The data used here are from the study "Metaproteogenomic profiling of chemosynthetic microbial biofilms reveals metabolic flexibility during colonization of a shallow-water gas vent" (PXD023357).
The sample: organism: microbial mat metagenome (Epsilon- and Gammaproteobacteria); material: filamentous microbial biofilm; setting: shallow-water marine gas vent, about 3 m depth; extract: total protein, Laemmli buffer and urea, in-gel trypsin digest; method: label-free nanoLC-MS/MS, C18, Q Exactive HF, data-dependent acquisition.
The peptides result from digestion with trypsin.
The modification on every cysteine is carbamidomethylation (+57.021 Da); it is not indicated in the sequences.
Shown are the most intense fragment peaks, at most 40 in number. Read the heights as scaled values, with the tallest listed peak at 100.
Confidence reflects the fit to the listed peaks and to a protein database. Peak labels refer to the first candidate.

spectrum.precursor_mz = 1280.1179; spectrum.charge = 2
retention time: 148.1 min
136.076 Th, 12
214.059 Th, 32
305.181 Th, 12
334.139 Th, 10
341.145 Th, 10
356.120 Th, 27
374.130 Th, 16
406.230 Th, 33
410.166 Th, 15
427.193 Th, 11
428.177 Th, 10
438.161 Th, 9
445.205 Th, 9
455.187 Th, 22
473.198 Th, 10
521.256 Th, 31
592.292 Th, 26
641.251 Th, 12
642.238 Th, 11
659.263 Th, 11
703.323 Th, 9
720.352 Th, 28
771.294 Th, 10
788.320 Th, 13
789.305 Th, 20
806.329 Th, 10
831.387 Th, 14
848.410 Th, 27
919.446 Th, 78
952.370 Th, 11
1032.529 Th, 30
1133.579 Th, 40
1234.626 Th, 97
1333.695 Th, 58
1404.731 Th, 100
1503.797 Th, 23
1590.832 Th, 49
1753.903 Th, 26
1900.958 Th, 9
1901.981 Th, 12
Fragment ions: 136.08: imm(Y), 305.18: y3, 334.14: int(GEF), 356.12: b4-H2O, 374.13: b4, 406.23: y4, 445.21: a5, 455.19: b5-H2O, 473.20: b5, 521.26: y5, 592.29: y6, 641.25: b7-H2O, 642.24: b7-NH3, 659.26: b7, 703.32: y7-NH3, 720.35: y7, 788.32: b8-H2O, 789.31: b8-NH3, 806.33: b8, 831.39: y8-NH3, 848.41: y8, 919.45: y9, 952.37: b9-NH3, 1032.53: y10, 1133.58: y11, 1234.63: y12, 1333.70: y13, 1404.73: y14, 1503.80: y15, 1590.83: y16, 1753.90: y17, 1900.96: y18
Candidate: GDNSVGEFYSVAVTTLAQQADTGTK (prob. 0.99)
PTMs: none; Chemical formula: C109H171N29O42; Calculated mass: 2558.2136 Da; Error: +3.0 ppm; Intensity explained: 89%; Bonds covered: 18 of 24; Precursor neutral mass: 2558.221 Da